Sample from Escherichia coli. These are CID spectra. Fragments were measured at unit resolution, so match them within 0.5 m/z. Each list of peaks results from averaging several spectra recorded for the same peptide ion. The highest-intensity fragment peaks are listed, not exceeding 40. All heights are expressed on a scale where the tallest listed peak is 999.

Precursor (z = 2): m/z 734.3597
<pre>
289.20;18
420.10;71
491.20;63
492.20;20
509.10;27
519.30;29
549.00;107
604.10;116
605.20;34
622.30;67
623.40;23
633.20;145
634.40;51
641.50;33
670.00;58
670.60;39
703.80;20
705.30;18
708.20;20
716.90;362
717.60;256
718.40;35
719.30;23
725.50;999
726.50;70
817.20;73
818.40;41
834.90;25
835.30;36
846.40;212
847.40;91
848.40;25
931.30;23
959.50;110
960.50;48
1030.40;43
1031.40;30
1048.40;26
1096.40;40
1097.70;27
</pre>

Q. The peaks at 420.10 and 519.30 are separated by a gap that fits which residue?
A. The distance between the peaks is 99.20, which fits the residue mass of valine (V), 99.07.

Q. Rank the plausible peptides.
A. {"EGGQHLNVNVMNR": "99%"}

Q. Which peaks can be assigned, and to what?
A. 289.20 y(2) | 420.10 y(3) | 519.30 y(4) | 633.20 y(5) | 846.40 y(7) | 959.50 y(8) | 1096.40 y(9) | 549.00 y(9)²⁺ | 509.10 b(5) | 622.30 b(6) | 835.30 b(8) | 1048.40 b(10) | 491.20 b(5)-H2O | 604.10 b(6)-H2O | 817.20 b(8)-H2O | 931.30 b(9)-H2O | 1030.40 b(10)-H2O | 708.20 a(7) | 725.50 parent-H2O²⁺ | 623.40 b(6)+i | 847.40 y(7)+i | 960.50 y(8)+i